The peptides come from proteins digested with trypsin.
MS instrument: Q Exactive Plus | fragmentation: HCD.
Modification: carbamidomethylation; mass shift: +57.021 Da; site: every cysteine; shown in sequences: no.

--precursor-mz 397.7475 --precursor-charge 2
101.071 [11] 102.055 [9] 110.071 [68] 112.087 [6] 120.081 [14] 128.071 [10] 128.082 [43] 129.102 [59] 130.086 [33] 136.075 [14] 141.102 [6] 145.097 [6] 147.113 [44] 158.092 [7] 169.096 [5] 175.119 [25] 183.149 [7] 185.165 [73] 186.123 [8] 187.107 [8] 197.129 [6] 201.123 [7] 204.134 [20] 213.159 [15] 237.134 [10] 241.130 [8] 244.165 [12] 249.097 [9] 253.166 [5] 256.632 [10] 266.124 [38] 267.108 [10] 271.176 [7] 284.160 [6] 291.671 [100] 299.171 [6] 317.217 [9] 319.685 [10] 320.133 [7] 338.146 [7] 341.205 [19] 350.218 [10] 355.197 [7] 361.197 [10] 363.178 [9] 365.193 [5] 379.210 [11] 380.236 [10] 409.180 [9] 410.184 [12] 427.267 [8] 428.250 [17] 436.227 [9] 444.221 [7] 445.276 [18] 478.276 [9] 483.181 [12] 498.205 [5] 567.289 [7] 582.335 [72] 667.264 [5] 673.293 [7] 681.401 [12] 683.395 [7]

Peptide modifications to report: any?
Nope.

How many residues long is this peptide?
Residue count: 7.

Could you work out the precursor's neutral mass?
The m/z less the proton mass (1.00728), all multiplied by 2, is 793.480 Da.

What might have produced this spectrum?
LVHQLGK
Conf.: firm, 99%

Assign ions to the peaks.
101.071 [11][imm Q] 102.055 [9][?] 110.071 [68][imm H] 112.087 [6][?] 120.081 [14][?] 128.071 [10][?] 128.082 [43][?] 129.102 [59][y1-H2O+] 130.086 [33][y1-NH3+] 136.075 [14][?] 141.102 [6][?] 145.097 [6][?] 147.113 [44][y1+] 158.092 [7][?] 169.096 [5][?] 175.119 [25][?] 183.149 [7][?] 185.165 [73][a2+] 186.123 [8][y2-H2O+] 187.107 [8][y2-NH3+] 197.129 [6][?] 201.123 [7][?] 204.134 [20][y2+] 213.159 [15][b2+] 237.134 [10][int VH] 241.130 [8][?] 244.165 [12][?] 249.097 [9][?] 253.166 [5][?] 256.632 [10][?] 266.124 [38][int HQ] 267.108 [10][?] 271.176 [7][?] 284.160 [6][?] 291.671 [100][y5++] 299.171 [6][int QLG] 317.217 [9][y3+] 319.685 [10][?] 320.133 [7][?] 338.146 [7][?] 341.205 [19][y6++] 350.218 [10][b3+] 355.197 [7][?] 361.197 [10][?] 363.178 [9][?] 365.193 [5][int VHQ] 379.210 [11][int HQL] 380.236 [10][?] 409.180 [9][?] 410.184 [12][?] 427.267 [8][y4-H2O+] 428.250 [17][y4-NH3+] 436.227 [9][int HQLG] 444.221 [7][?] 445.276 [18][y4+] 478.276 [9][b4+] 483.181 [12][?] 498.205 [5][?] 567.289 [7][?] 582.335 [72][y5+] 667.264 [5][?] 673.293 [7][?] 681.401 [12][y6+] 683.395 [7][?]

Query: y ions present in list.
y1, y2, y3, y4, y5 and y6.

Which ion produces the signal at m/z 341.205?
m/z 341.205 is labelled y6++, which refers to the last 6 residues (VHQLGK), charge 2+.